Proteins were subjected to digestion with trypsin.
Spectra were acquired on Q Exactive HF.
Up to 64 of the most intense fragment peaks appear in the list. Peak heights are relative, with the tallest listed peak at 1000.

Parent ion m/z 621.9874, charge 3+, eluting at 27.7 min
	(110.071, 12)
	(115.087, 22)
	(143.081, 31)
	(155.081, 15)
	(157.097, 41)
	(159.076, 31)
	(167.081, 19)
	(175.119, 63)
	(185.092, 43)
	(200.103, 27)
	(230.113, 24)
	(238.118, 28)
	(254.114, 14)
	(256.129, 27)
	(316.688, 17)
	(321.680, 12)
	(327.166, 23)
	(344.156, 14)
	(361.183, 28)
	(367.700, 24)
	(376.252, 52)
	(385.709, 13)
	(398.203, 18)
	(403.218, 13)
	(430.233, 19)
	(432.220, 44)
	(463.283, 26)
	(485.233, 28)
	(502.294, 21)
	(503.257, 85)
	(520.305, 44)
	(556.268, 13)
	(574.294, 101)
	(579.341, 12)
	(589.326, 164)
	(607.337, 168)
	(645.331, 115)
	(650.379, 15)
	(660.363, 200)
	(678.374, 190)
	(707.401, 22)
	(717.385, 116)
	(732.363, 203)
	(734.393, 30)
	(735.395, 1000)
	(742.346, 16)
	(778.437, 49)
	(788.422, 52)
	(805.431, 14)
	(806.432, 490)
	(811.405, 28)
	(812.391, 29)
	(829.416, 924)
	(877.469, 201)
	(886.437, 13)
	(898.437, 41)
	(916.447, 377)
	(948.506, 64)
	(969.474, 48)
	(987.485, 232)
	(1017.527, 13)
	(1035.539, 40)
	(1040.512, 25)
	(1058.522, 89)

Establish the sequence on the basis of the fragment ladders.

For precursor m/z 621.9874 and charge 3+: neutral mass 1862.940 Da.

y-ion ladder, read starting at the C-terminus, from H2O plus a proton (19.018):
y1 175.119: +156.101 = R
y ion 361.183: +186.064 = maybe W, or A + D, or E + G; order not shown
y ion 432.220: +71.037 = A
y ion 503.257: +71.037 = A
y ion 574.294: +71.037 = A
y ion 645.331: +71.037 = A
y ion 732.363: +87.032 = S
y ion 829.416: +97.053 = P
y ion 916.447: +87.031 = S
y ion 987.485: +71.038 = A
y ion 1058.522: +71.037 = A
MH+ exceeds the last y ion by 805.43, corresponding to unidentified residues

b ladder as read from the N-terminus, with a proton (1.007) as the base:
b1 376.252: +375.245 = A with the terminal +304.21
b2 463.283: +87.031 = S
b3 520.305: +57.022 = G
b4 607.337: +87.032 = S
b5 678.374: +71.037 = A
b6 735.395: +57.021 = G
b7 806.432: +71.037 = A
b8 877.469: +71.037 = A
b9 948.506: +71.037 = A
b10 1035.539: +87.033 = S

From these steps alone: [TMTpro]-ASGSAGAAASPSAAAA{186.064}R.

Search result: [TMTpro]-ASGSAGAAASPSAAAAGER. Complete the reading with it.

- GE: calculated 186.064, observed 186.064
Total: 1862.941 Da calculated, 1862.940 Da from the precursor.

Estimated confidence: confident
Peaks accounted for:
115.09	internal-AA-CO
143.08	internal-AA
157.10	internal-SP-CO
159.08	internal-SA
167.08	internal-SP-H2O
175.12	y1+
185.09	internal-SP
200.10	internal-AGA
230.11	internal-AAS
238.12	internal-ASP-H2O
256.13	internal-ASP
327.17	internal-AASP
344.16	y3-NH3+
361.18	y3+
376.25	b1+
398.20	internal-PSAAA
432.22	y4+
463.28	b2+
502.29	b3-H2O+
503.26	y5+
520.31	b3+
574.29	y6+
579.34	a4+
589.33	b4-H2O+
607.34	b4+
645.33	y7+
650.38	a5+
660.36	b5-H2O+
678.37	b5+
707.40	a6+
717.39	b6-H2O+
732.36	y8+
735.40	b6+
778.44	a7+
788.42	b7-H2O+
806.43	b7+
811.41	y9-H2O+
812.39	y9-NH3+
829.42	y9+
877.47	b8+
898.44	y10-H2O+
916.45	y10+
948.51	b9+
969.47	y11-H2O+
987.49	y11+
1017.53	b10-H2O+
1035.54	b10+
1040.51	y12-H2O+
1058.52	y12+